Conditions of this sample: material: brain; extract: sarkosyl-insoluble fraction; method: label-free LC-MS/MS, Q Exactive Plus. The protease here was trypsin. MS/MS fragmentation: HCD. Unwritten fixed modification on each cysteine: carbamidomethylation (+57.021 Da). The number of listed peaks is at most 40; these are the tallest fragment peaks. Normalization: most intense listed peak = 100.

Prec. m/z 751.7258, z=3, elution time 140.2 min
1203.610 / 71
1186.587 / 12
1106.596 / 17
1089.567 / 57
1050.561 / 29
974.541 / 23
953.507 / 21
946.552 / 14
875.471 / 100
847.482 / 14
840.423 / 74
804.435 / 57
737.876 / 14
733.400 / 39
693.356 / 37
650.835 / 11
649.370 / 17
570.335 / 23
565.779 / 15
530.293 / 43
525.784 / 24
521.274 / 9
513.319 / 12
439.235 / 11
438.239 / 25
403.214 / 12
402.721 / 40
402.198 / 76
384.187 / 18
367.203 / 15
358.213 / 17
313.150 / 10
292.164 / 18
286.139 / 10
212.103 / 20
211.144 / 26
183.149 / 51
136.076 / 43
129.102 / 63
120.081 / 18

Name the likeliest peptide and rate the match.
RSLGVGYAAVDNPIFYKPNTA
How sure: firm, 99%

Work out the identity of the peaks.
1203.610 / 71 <b12>
1186.587 / 12 <b12-NH3>
1106.596 / 17 <?>
1089.567 / 57 <b11>
1050.561 / 29 <y9>
974.541 / 23 <b10>
953.507 / 21 <y8>
946.552 / 14 <?>
875.471 / 100 <b9>
847.482 / 14 <a9>
840.423 / 74 <y7>
804.435 / 57 <b8>
737.876 / 14 <?>
733.400 / 39 <b7>
693.356 / 37 <y6>
650.835 / 11 <b13 2+>
649.370 / 17 <internal-PIFYK>
570.335 / 23 <b6>
565.779 / 15 <?>
530.293 / 43 <y5>
525.784 / 24 <y9 2+>
521.274 / 9 <internal-PIFY>
513.319 / 12 <b5>
439.235 / 11 <internal-FYK>
438.239 / 25 <b9 2+>
403.214 / 12 <?>
402.721 / 40 <b8 2+>
402.198 / 76 <y4>
384.187 / 18 <y4-H2O>
367.203 / 15 <b7 2+>
358.213 / 17 <internal-PIF>
313.150 / 10 <internal-PNT>
292.164 / 18 <internal-YK>
286.139 / 10 <internal-AVD>
212.103 / 20 <internal-NP>
211.144 / 26 <internal-PI>
183.149 / 51 <internal-PI-CO>
136.076 / 43 <Imm-Y>
129.102 / 63 <?>
120.081 / 18 <Imm-F>

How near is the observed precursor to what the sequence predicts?
Taking 751.7269 as the calculated m/z, the error equals -1.5 ppm.

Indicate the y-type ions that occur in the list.
y4, y5, y6, y7, y8 and y9.

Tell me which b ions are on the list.
b5, b6, b7, b8, b9, b10, b11, b12 and b13.